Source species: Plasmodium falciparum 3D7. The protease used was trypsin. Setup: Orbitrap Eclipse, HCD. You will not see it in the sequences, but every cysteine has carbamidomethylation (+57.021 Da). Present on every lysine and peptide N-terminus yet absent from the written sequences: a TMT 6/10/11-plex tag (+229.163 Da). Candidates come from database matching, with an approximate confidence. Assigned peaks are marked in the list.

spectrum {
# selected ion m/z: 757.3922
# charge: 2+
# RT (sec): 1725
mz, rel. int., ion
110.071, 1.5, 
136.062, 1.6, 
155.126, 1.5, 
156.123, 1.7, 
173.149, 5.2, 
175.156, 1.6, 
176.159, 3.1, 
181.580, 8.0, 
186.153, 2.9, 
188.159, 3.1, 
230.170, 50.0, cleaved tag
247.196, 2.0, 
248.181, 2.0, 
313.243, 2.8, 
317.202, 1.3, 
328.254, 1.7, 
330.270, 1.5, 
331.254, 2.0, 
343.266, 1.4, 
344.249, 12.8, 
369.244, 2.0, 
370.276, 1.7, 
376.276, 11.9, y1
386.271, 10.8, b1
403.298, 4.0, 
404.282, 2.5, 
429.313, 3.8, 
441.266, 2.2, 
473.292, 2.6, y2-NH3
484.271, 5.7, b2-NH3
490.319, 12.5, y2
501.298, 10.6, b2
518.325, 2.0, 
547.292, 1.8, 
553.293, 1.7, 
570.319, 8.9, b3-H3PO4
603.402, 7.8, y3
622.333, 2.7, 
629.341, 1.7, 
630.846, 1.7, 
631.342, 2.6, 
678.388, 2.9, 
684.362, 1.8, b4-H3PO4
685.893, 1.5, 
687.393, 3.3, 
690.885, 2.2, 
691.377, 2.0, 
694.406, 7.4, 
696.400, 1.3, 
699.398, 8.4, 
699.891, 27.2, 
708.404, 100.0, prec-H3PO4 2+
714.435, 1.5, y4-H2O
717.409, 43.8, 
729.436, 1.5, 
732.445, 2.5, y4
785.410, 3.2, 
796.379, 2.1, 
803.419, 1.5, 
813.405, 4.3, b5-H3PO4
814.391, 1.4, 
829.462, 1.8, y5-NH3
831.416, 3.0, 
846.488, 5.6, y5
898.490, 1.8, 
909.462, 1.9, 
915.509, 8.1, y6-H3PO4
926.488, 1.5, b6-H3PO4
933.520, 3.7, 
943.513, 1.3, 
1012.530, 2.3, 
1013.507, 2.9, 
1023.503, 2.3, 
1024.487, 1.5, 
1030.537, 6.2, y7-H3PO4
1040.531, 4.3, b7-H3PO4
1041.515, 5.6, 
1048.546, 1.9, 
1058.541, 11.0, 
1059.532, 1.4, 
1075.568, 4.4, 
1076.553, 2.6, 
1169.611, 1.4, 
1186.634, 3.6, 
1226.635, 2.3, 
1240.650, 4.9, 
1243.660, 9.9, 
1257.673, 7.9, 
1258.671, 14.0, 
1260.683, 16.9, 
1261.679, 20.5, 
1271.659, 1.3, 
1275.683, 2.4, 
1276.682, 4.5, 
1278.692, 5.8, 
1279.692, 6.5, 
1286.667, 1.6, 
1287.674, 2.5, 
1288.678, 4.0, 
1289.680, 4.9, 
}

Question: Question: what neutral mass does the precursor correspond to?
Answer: By the relation M = (m/z − 1.00728) × 2, M is 1512.770 Da.

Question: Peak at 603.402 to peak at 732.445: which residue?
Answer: The difference is 129.043, which corresponds to glutamate (E), residue mass 129.043.

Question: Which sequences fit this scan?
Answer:
#1 RDS[Phospho]NEINK - 99%

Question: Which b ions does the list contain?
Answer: b1 and b2.

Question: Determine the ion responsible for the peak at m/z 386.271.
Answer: m/z 386.271, ion b1, the first residue (R), charge 1+.

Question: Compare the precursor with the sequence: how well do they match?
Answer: The error is -0.3 ppm, given a calculated m/z of 757.3924.

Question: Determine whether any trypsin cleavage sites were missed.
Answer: n = 1; after R1.